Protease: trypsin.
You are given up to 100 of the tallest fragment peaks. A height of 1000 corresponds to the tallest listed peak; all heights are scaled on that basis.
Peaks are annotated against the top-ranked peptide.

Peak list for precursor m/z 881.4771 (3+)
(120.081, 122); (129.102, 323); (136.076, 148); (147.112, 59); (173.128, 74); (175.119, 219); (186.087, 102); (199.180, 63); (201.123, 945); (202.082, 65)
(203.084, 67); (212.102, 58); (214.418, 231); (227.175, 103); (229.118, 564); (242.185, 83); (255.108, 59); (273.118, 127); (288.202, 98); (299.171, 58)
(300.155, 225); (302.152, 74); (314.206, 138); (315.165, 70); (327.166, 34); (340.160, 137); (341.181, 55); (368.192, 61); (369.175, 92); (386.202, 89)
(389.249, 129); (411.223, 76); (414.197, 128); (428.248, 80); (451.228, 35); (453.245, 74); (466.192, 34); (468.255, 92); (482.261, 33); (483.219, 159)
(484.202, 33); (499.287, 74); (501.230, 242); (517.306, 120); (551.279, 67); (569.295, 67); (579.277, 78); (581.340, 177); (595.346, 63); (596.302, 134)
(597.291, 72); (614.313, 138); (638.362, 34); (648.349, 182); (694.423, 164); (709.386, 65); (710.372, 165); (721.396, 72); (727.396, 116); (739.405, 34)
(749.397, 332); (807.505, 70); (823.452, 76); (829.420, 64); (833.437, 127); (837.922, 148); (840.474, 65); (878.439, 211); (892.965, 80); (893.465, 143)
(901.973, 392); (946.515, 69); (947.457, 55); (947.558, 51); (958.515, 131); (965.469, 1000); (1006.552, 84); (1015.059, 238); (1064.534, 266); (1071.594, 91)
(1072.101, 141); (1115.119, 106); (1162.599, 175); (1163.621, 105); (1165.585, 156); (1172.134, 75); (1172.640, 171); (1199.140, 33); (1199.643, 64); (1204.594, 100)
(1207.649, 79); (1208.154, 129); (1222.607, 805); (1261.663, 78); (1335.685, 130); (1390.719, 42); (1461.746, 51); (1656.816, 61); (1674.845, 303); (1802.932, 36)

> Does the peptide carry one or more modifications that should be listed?
Nope.

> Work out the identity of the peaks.
- 175.119: y1
- 186.087: internal AN
- 199.180: internal IL-CO
- 201.123: a2
- 202.082: internal NS
- 212.102: internal PN
- 227.175: internal IL
- 229.118: b2
- 242.185: internal IK
- 255.108: internal ANS-H2O
- 273.118: internal ANS
- 288.202: y2
- 299.171: internal IAN
- 300.155: b3
- 314.206: internal SIL
- 315.165: internal NSI
- 340.160: internal PNQ
- 386.202: a4
- 389.249: y3
- 414.197: b4
- 428.248: internal NSIL
- 453.245: internal PNQI
- 468.255: internal KPNQ
- 483.219: b5-H2O
- 484.202: b5-NH3
- 501.230: b5
- 517.306: y4
- 596.302: b6-H2O
- 597.291: b6-NH3
- 614.313: b6
- 648.349: y5
- 709.386: b7-H2O
- 710.372: b7-NH3
- 727.396: b7
- 749.397: y6
- 823.452: b8-NH3
- 837.922: y15(2+)
- 840.474: b8
- 878.439: y7
- 892.965: y16-H2O(2+)
- 893.465: y16-NH3(2+)
- 901.973: y16(2+)
- 947.457: y8-H2O
- 958.515: y17(2+)
- 965.469: y8
- 1006.552: y18-NH3(2+)
- 1015.059: y18(2+)
- 1064.534: y9
- 1071.594: y19(2+)
- 1072.101: y19(2+) isotope
- 1115.119: y20(2+)
- 1163.621: y21-NH3(2+)
- 1165.585: y10
- 1172.134: y21(2+)
- 1172.640: y21(2+) isotope
- 1199.140: y22-NH3(2+)
- 1199.643: y22-NH3(2+) isotope
- 1204.594: y11-H2O
- 1207.649: y22(2+)
- 1208.154: y22(2+) isotope
- 1222.607: y11
- 1335.685: y12
- 1674.845: y15
- 1802.932: y16

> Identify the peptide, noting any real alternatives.
* DIANSILIKPNQIGTVSETMQTIR (very strong, 99%)

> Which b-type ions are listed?
b2, b3, b4, b5, b6, b7 and b8.